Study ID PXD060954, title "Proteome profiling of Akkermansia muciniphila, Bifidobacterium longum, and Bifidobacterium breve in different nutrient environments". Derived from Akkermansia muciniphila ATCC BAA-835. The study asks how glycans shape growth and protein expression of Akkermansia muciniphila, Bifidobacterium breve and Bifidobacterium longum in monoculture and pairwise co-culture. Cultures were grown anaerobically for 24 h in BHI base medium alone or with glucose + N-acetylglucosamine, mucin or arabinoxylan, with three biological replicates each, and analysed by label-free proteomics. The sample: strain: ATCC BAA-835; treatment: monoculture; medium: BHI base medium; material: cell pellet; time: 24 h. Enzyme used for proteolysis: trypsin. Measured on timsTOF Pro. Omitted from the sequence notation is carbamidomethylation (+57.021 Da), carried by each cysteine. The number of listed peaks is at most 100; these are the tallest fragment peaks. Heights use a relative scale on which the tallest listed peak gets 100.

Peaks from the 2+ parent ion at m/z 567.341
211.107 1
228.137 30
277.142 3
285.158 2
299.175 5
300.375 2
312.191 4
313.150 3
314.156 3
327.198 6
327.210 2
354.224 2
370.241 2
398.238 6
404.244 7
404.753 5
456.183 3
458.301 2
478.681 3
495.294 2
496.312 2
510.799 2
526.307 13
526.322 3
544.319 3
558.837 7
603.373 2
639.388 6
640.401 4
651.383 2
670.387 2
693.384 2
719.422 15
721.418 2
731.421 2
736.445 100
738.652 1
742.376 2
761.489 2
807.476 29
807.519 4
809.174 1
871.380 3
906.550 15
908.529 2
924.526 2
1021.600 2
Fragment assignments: 526.307 y4, 639.388 y5 +I, 736.445 y6 +P, 807.476 y7 +A, 404.244 y7^2+, 906.550 y8 +V, 510.799 y9^2+ +N, 327.198 b3 +LNV, 398.238 b4 +A, 495.294 b5 +P, 719.422 y6-17, 211.107 b2-17, 370.241 a4
Suggested sequence: LNVAPIITHR (99%)
Modified residues: none
Calculated mass: 1132.6717 Da
Intensity explained: 63%
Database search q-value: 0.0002
Precursor neutral mass: 1132.667 Da
Cleavage: one end was not made by the enzyme